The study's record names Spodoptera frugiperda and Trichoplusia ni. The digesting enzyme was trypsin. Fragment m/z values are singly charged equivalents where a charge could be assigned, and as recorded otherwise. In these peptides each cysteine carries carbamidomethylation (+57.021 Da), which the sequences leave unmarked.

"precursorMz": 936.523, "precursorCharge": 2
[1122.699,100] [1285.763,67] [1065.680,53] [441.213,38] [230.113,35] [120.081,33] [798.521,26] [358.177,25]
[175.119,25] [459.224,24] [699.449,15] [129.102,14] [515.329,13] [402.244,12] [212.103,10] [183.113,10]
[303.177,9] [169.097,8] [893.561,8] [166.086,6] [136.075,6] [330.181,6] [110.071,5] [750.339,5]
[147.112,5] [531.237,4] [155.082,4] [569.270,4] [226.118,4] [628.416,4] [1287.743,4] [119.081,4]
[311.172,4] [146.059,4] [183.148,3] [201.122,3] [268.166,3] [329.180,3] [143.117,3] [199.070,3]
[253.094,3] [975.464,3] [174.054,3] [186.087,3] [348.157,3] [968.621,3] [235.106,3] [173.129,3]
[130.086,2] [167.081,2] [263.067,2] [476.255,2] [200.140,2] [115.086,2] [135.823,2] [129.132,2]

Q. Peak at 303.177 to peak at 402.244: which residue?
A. Observed 99.067, residue mass 99.068, matched to valine (V).

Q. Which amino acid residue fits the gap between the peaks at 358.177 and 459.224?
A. The gap amounts to 101.047; the matching residue is threonine (T) at residue mass 101.048.

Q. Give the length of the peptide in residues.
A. Length: 17 residues.

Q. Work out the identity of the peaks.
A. {"175.119": "y1", "303.177": "y2", "402.244": "y3", "515.329": "y4", "628.416": "y5", "699.449": "y6", "798.521": "y7", "968.621": "y9", "1065.680": "y10", "1122.699": "y11", "1285.763": "y12", "358.177": "b3", "459.224": "b4", "750.339": "b6", "975.464": "b9", "441.213": "b4-18", "569.270": "b5-18", "330.181": "a3", "155.082": "int(GP)", "169.097": "int(PA)", "173.129": "int(VT-28)", "183.113": "int(VT-18)", "201.122": "int(VT)", "212.103": "int(TQ-18)", "226.118": "int(GPA)", "230.113": "int(TQ)", "268.166": "int(PAV)", "311.172": "int(VTQ-18)", "329.180": "int(VTQ)", "120.081": "F immonium", "136.075": "Y immonium"}

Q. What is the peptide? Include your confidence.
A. (-17.03)-QFVTQYGPAVVALLVQR, probability 99%

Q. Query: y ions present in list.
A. y1, y2, y3, y4, y5, y6, y7, y9, y10, y11 and y12.

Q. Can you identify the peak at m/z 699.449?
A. m/z 699.449 is identified as y6, representing the last 6 residues (ALLVQR), charge 1+.

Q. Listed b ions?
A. b3, b4, b6 and b9.

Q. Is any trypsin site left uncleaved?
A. None present.